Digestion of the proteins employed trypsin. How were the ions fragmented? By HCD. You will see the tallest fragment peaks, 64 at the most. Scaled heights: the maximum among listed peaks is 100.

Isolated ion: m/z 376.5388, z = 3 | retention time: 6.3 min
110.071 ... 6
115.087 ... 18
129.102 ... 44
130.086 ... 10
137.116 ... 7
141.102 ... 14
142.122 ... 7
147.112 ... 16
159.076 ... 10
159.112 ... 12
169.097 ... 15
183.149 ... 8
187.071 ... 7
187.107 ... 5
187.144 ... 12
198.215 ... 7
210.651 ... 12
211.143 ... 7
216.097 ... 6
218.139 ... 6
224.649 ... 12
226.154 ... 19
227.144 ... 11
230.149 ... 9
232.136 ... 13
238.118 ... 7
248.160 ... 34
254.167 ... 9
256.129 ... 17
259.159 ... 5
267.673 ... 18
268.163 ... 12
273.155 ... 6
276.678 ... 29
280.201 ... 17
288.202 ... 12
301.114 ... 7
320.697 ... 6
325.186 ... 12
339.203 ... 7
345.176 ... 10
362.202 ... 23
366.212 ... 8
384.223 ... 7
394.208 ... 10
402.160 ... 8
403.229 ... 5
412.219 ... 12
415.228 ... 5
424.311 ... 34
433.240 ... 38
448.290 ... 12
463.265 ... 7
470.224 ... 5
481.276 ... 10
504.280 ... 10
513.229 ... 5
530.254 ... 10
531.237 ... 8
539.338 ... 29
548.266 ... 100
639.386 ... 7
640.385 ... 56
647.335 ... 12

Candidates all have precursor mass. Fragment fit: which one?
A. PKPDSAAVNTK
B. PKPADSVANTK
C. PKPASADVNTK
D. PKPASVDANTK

Answer: D (PKPASVDANTK).

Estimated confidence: almost certain
What each peak is:
- 548.266: y5
- 129.102: y1-H2O
- 433.240: y4
- 248.160: y2
- 362.202: y3
- 226.154: b2
- 256.129: int(PAS)
- 147.112: y1
- 232.136: b5-H2O^2+
- 647.335: y6
- 481.276: b5
- 345.176: y3-NH3
- 530.254: y5-H2O
- 130.086: y1-NH3
- 230.149: y2-H2O
- 402.160: int(DANT)
- 531.237: y5-NH3
- 384.223: int(KPAS)
- 238.118: int(PAS-H2O)
- 463.265: b5-H2O
- 301.114: int(DAN)
- 415.228: y4-H2O
- 470.224: int(PASVD)